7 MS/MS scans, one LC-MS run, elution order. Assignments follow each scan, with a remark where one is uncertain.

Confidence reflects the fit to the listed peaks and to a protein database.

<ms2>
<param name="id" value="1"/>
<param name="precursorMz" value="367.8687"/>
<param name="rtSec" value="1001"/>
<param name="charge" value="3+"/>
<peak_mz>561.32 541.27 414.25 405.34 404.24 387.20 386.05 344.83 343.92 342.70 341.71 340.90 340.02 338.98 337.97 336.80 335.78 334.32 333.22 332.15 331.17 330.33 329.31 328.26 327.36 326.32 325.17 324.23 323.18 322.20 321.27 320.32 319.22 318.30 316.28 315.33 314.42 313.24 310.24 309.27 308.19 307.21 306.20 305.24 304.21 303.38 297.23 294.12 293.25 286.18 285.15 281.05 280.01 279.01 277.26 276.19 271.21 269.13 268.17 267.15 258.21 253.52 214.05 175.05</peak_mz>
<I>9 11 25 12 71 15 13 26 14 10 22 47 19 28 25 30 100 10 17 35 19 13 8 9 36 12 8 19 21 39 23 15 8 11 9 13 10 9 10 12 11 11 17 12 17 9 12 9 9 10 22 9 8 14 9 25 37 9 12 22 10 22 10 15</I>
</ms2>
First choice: RKEFHQTR, 99%
Matched intensity: 25%
Protein: Uncharacterized protein (TCDM_04668, V5BG30)
What each peak is:
mz,ion
175.05,y1
271.21,y4++
276.19,y2
285.15,b2
340.90,b5-H2O++
344.83,y5++
404.24,y3
405.34,y3 iso1
414.25,b3
541.27,y4
561.32,b4

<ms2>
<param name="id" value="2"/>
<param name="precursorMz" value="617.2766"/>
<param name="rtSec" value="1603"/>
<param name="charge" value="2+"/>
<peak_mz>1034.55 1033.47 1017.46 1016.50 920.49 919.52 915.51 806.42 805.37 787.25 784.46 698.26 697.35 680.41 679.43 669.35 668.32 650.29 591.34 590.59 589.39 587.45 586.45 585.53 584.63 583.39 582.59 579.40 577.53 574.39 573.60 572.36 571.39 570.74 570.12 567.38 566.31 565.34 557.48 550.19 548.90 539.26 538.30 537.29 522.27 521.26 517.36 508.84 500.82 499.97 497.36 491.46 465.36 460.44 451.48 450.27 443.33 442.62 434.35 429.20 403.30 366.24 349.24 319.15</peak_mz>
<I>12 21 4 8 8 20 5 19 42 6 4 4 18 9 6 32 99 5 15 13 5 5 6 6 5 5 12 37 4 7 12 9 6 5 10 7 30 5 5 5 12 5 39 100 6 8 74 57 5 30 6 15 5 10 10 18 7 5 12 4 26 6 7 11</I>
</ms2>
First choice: SINNHMSMSGR, 99%
Matched intensity: 63%
What each peak is:
mz,ion
319.15,y3
403.30,y7++
429.20,b4
450.27,y4
460.44,y8++
517.36,y9++
537.29,y5
538.30,y5 iso1
566.31,b5
567.38,b5 iso1
650.29,y6-H2O
668.32,y6
669.35,y6 iso1
679.43,b6-H2O
680.41,b6-NH3
697.35,b6
698.26,b6 iso1
784.46,b7
805.37,y7
806.42,y7 iso1
915.51,b8
919.52,y8
920.49,y8 iso1
1016.50,y9-NH3
1017.46,y9-NH3 iso1
1033.47,y9
1034.55,y9 iso1

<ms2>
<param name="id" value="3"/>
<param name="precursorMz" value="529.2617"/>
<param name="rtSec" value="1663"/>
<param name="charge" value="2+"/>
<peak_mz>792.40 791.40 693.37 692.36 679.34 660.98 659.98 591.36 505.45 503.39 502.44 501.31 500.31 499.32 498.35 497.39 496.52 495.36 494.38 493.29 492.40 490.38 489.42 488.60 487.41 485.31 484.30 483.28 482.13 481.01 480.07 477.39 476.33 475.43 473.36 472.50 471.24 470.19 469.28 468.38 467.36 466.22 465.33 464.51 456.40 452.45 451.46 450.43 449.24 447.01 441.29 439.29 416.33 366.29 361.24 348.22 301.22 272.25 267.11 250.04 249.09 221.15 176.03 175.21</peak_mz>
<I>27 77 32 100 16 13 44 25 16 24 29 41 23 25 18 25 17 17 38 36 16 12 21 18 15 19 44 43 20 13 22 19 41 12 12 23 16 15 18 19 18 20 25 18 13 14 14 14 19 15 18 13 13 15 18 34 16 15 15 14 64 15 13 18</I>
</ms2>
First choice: EHVTDDLTK, 99%
Matched intensity: 30%
Protein: FHA domain-containing protein (TCDM_09201, V5D6I4)
What each peak is:
mz,ion
249.09,b2-H2O
267.11,b2
348.22,b3-H2O
361.24,y3
366.29,b3
449.24,b4-H2O
476.33,y4
591.36,y5
679.34,b6-H2O
692.36,y6
693.37,y6 iso1
791.40,y7

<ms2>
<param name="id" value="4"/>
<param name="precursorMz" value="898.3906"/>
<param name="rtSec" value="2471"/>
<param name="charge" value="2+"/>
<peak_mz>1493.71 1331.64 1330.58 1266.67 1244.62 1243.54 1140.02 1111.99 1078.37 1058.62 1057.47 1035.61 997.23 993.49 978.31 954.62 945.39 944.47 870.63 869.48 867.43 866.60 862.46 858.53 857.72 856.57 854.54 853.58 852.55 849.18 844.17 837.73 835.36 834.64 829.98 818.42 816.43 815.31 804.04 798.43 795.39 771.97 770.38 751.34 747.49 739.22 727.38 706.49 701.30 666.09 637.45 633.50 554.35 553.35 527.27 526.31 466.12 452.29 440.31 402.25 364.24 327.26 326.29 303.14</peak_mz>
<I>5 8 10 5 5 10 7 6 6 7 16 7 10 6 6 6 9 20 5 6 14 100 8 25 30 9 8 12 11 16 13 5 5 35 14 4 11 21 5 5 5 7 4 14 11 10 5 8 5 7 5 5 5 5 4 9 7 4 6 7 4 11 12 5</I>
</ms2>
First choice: (+42.01)-M(+15.99)IYSGEIENGQM(+15.99)HGR, 99%
Matched intensity: 27%
What each peak is:
mz,ion
303.14,b2
466.12,b3
553.35,b4
701.30,y6
739.22,b6
747.49,y13++
804.04,y14++
815.31,y7
816.43,y7 iso1
835.36,b7-NH3
944.47,y8
945.39,y8 iso1
1057.47,y9
1058.62,y9 iso1
1078.37,b9-NH3
1243.54,y11
1244.62,y11 iso1
1330.58,y12
1331.64,y12 iso1
1493.71,y13

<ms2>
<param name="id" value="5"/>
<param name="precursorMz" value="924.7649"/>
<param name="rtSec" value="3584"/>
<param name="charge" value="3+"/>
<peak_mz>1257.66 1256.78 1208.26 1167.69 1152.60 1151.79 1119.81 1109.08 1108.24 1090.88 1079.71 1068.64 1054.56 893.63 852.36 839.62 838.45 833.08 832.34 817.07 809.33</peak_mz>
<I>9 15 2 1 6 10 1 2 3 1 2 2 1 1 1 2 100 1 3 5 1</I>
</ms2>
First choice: FIPISGWQGDNM(+15.99)IDKSENMPWYK, 70%; or FIPISGWQGDNMIDKSENM(+15.99)PWYK, 20%
Positional isomers that this scan does not fully resolve.
Protein: Elongation factor 1-alpha (Ef-1-alpha) (TCDM_04654, V5DGZ5)
What each peak is (best match):
mz,ion
838.45,y6
839.62,y6 iso1
1108.24,y18++
1151.79,y19++
1256.78,y21++

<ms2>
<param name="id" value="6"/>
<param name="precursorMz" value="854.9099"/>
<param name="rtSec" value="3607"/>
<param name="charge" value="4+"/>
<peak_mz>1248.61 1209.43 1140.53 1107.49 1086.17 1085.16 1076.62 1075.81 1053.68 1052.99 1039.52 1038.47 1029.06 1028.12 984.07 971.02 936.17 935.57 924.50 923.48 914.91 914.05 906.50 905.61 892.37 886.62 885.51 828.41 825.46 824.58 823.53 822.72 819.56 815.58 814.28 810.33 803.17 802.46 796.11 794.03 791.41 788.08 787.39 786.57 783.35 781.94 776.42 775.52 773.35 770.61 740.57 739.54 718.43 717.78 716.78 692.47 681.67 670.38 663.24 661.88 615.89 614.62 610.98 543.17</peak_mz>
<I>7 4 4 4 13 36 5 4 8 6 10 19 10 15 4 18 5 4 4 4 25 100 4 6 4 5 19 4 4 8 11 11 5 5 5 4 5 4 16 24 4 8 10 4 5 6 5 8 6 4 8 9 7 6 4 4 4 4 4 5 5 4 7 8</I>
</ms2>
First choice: FLSQHPGGVDPINDLGGYDITNSFESIGHSSR, 90%
Matched intensity: 45%
Protein: Cytochrome b5 (TCDM_13763, V5BRX2)
What each peak is:
mz,ion
543.17,y5
739.54,b14++
794.03,y22+++
796.11,b15++
885.51,y16++
914.05,y17++
923.48,b9
1028.12,y19++
1038.47,b10
1039.52,b10 iso1
1085.16,y20++
1248.61,b12

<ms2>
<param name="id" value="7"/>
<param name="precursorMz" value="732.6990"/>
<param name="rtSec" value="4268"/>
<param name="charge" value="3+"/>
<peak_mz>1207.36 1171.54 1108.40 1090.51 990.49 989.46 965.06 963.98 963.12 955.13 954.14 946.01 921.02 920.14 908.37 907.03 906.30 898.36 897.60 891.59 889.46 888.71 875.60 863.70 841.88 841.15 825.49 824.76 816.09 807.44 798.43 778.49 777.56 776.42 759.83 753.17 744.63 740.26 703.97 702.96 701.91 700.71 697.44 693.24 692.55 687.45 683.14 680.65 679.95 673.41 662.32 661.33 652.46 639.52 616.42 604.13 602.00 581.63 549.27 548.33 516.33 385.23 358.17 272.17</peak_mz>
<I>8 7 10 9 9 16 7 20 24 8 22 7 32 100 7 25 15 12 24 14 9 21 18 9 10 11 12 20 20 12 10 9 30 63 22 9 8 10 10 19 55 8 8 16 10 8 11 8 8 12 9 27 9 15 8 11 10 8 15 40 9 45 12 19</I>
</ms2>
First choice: (+42.01)-TTIGTYNEEGVNVDLYIPR, 99%
Matched intensity: 53%
Protein: 40S ribosomal protein S21 (TCDM_00667, V5BWF3)
What each peak is:
mz,ion
272.17,y2
358.17,b3
385.23,y3
516.33,b5
548.33,y4
549.27,y4 iso1
652.46,b12-H2O++
701.91,b13-H2O++
776.42,y6
777.56,y6 iso1
816.09,b15-H2O++
841.15,y14++
875.60,y7
891.59,y15++
897.60,b16-H2O++
920.14,y16++
954.14,b17-H2O++
963.12,b17++
989.46,y8
990.49,y8 iso1
1108.40,b10
1207.36,b11

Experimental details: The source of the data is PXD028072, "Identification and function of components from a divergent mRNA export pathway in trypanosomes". Biological source: Trypanosoma cruzi Dm28c. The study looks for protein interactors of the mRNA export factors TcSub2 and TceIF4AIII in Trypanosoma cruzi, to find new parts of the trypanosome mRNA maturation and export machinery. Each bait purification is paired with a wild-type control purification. Conditions of this sample: strain: Dm28c; genotype: wild type. Protein digestion was performed with trypsin. The mass spectrometer was LTQ Orbitrap XL ETD. Fragment m/z values are accurate only to about 0.5.